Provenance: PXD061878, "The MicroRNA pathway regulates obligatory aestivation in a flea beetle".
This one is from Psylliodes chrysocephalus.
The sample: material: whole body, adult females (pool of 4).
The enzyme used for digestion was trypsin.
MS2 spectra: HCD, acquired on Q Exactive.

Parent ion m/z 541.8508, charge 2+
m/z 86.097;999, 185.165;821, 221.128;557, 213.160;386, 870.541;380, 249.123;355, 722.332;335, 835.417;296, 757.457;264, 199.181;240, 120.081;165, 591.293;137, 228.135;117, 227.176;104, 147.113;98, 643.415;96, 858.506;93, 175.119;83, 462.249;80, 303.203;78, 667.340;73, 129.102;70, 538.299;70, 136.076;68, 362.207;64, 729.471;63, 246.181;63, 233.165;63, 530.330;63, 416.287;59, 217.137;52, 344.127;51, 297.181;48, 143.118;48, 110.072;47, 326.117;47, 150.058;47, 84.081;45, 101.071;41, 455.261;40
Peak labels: y1 147.113 | y2 246.181 | y3 303.203 | y4 416.287 | y5 530.330 | y6 643.415 | y7 757.457 | y8 870.541 | b2 213.160 | y1-H2O 129.102 | a2 185.165 | int(II-CO) 199.181 | int(II) 227.176 | int(IN) 228.135 | int(INLN) 455.261 | imm. K-NH3 84.081 | imm. L/I 86.097
Likeliest peptide: VIINLNIGVK (prob. 0.99)
PTMs: none
Precursor mass error: +1.0 ppm
Backbone bonds with an ion: 8 of 9
Residues whose order the peaks leave open: V1-I2
Probably mixed in: TFIMEVMGR, 2+, precursor 542.27. Ions: y1 175.119 | b2 249.123 | b3 362.207 | y4 462.249 | y5 591.293 | y6 722.332 | y7 835.417